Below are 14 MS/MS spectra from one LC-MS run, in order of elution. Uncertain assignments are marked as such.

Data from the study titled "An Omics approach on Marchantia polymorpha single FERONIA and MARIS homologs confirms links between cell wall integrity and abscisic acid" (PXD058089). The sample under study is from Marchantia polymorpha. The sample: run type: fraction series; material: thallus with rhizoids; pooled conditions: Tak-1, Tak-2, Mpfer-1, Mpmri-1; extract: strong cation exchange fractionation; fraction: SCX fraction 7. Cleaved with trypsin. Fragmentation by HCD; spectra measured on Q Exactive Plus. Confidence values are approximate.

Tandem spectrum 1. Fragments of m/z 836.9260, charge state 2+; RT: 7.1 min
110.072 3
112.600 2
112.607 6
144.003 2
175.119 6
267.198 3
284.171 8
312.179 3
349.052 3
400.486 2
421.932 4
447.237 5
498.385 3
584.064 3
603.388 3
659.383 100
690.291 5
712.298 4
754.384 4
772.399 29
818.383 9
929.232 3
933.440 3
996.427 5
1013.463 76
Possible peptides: unknown
Neutral mass: 1671.837 Da

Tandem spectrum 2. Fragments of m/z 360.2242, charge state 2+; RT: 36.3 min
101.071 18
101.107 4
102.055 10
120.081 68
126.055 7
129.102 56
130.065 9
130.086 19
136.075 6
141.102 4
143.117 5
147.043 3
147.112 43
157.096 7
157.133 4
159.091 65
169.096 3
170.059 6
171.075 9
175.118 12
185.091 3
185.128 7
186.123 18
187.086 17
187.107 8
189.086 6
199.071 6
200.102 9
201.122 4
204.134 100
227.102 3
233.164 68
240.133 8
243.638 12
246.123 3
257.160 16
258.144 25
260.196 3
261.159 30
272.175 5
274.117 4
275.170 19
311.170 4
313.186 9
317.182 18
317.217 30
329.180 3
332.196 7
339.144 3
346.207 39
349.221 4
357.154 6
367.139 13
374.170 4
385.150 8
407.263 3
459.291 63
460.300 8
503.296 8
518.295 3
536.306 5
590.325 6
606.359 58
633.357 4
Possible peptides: no reliable match
Neutral mass: 718.434 Da

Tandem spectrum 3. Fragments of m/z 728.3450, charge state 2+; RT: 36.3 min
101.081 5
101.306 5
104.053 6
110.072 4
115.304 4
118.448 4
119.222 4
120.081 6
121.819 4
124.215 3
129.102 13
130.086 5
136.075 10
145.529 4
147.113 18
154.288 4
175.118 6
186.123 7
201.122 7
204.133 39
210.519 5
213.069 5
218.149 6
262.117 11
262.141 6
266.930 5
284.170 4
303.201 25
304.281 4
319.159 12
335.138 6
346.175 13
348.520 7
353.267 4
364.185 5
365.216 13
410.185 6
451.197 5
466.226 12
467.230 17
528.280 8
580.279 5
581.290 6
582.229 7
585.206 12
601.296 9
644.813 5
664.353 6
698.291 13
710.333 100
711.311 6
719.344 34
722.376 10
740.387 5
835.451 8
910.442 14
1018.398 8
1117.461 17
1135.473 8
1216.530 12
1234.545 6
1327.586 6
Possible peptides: unknown
Neutral mass: 1454.675 Da

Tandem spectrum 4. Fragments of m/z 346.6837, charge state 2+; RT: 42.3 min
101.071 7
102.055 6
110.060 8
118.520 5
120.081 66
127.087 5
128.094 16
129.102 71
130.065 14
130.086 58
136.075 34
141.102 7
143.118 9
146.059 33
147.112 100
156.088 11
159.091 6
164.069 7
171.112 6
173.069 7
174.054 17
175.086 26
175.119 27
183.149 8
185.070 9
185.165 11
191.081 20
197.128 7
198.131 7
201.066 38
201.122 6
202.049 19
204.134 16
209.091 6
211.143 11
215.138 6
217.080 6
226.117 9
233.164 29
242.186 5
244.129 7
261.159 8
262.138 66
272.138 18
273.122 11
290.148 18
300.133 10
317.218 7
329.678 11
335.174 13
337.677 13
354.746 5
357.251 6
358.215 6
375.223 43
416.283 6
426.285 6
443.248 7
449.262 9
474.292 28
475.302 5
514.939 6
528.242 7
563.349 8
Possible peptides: none found
Neutral mass: 691.353 Da

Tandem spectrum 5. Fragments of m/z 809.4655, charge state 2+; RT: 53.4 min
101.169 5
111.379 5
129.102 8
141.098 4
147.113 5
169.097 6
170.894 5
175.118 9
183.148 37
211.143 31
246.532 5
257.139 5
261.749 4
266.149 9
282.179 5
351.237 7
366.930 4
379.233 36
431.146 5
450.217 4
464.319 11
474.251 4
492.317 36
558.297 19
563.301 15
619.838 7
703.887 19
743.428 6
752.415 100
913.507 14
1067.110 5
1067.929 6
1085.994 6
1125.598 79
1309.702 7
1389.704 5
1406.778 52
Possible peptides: unidentified
Neutral mass: 1616.916 Da

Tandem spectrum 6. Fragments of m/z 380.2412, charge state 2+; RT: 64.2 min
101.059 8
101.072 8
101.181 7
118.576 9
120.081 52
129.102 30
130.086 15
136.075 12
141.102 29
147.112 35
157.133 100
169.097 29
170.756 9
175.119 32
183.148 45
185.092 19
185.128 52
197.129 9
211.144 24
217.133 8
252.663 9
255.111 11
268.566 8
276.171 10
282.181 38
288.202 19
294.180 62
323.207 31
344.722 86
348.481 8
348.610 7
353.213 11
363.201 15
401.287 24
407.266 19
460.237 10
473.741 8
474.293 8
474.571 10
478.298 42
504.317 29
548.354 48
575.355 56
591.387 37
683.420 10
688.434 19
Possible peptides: {"APLAIFK": 0.80, "ALAPLFK": 0.15}
Different peptides fit this precursor.
Neutral mass: 758.468 Da
Assignments under the best match:
147.112 y1
294.180 y2
407.266 y3
478.298 y4
591.387 y5
688.434 y6
344.722 y6^2
169.097 b2
282.181 b3
353.213 b4
129.102 y1-18
130.086 y1-17
276.171 y2-18
141.102 a2
157.133 int(LA-28)
183.148 int(PL-28)
185.128 int(LA)
211.144 int(PL)
120.081 immonium F

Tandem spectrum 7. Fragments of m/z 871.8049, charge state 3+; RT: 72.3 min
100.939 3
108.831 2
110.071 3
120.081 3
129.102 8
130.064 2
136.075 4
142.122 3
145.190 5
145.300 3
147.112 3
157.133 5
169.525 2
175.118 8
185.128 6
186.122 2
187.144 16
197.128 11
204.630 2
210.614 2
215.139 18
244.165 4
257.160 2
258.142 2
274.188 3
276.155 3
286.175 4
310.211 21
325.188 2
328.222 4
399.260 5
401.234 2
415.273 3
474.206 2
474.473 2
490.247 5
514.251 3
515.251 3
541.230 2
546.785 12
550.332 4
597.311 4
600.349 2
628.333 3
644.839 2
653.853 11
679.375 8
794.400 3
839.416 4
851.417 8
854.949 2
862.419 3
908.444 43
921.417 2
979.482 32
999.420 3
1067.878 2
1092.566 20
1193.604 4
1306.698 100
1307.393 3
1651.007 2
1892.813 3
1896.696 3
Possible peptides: unassigned
Neutral mass: 2612.393 Da

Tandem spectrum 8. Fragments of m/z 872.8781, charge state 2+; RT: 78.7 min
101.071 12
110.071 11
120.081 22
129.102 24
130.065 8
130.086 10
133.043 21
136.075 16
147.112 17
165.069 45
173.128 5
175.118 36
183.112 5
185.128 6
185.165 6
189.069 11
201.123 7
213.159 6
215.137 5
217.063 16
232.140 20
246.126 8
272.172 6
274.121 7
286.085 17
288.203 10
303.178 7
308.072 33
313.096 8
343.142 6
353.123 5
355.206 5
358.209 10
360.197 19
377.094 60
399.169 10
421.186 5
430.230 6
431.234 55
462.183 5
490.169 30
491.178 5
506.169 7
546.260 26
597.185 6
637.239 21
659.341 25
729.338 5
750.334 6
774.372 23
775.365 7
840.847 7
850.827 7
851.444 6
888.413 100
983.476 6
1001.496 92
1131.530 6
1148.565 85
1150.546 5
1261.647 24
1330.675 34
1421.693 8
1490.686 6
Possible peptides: none found
Neutral mass: 1743.742 Da

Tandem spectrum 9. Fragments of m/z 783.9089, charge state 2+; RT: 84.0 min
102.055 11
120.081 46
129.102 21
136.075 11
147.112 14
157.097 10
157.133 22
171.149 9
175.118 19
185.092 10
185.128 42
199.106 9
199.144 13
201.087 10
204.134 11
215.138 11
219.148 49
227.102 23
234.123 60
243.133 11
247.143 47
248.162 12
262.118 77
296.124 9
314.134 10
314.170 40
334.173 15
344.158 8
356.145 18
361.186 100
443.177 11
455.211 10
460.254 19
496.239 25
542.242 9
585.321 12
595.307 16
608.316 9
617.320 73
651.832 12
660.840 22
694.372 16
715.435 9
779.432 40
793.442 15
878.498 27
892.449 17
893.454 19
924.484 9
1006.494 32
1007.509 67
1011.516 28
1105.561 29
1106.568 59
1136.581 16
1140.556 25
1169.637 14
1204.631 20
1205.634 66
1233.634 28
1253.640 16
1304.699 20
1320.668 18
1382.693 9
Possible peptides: {"IAELESMVVVYEGK": 0.99}
PTMs: none; Error: +1.4 ppm; Matched intensity: 21%; Neutral mass: 1565.803 Da
Assignments:
147.112 y1
204.134 y2
496.239 y4
595.307 y5
694.372 y6
793.442 y7
924.484 y8
1011.516 y9
1140.556 y10
1253.640 y11
1382.693 y12
185.128 b2
314.170 b3
129.102 y1-18
157.133 a2
102.055 immonium E
136.075 immonium Y

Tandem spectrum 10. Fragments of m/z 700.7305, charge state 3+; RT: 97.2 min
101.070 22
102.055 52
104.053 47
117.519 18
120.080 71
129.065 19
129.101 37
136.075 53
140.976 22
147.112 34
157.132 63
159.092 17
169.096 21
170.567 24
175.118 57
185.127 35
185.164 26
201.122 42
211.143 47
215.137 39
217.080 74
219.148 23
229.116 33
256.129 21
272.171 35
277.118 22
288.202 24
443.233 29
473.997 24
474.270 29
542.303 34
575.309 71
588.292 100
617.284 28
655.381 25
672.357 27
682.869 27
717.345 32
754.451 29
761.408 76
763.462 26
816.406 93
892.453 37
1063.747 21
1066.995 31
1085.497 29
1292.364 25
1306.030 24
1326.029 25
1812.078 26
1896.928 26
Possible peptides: unassigned
Neutral mass: 2099.170 Da

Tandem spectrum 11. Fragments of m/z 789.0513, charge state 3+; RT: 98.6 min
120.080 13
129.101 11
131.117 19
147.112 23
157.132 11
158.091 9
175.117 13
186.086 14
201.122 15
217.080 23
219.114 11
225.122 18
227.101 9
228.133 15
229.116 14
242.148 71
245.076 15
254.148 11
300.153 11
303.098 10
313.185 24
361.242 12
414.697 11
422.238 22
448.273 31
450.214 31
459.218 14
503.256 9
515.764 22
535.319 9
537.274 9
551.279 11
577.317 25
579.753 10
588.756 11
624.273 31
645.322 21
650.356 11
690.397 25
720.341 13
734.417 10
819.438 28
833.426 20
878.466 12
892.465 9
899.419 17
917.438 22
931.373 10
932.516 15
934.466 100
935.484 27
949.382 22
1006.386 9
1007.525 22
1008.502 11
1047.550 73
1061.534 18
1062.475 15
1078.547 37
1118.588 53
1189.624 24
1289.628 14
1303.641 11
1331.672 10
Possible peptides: no reliable match
Neutral mass: 2364.132 Da
Seems to contain ions of: LQAWSDEDLNAALDELESTLK/3 at m/z 787.72, with y1 147.112, b2 242.148, b3 313.185, y3 361.242, y4 448.273, y5 577.317, y8 934.466, y9 1047.550, y10 1118.588, y11 1189.624

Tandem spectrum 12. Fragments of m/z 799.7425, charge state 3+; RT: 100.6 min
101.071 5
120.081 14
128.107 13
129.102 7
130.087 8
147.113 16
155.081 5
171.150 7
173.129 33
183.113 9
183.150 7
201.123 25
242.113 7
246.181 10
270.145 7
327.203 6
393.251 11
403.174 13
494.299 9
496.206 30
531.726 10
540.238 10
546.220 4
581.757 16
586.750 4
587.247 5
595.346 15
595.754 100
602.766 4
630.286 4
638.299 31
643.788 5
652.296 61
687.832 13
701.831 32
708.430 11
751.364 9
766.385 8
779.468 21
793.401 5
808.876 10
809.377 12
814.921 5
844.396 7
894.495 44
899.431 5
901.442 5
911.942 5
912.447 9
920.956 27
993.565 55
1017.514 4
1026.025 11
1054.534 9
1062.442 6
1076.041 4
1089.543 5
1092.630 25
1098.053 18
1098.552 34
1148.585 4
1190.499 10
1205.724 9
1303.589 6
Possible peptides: not identified
Neutral mass: 2396.206 Da

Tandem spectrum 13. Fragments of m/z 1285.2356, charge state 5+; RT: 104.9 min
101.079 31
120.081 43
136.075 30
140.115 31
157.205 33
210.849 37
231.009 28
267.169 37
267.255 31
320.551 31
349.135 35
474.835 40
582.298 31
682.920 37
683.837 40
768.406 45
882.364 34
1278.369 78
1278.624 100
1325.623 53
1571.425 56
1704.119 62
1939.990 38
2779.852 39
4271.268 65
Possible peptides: unknown
Neutral mass: 6421.142 Da

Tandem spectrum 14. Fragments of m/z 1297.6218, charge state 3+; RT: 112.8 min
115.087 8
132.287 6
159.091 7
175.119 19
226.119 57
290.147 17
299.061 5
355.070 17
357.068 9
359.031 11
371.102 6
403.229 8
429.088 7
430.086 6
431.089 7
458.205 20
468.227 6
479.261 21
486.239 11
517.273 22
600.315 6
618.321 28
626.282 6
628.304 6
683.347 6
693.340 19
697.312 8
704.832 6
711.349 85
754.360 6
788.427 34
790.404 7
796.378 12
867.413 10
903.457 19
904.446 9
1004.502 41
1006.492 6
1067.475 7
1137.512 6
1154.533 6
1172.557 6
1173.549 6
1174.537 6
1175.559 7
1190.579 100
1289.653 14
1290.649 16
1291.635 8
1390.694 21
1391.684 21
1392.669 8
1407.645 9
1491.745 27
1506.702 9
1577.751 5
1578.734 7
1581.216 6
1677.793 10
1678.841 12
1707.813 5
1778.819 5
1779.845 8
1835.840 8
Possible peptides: unidentified
Neutral mass: 3889.844 Da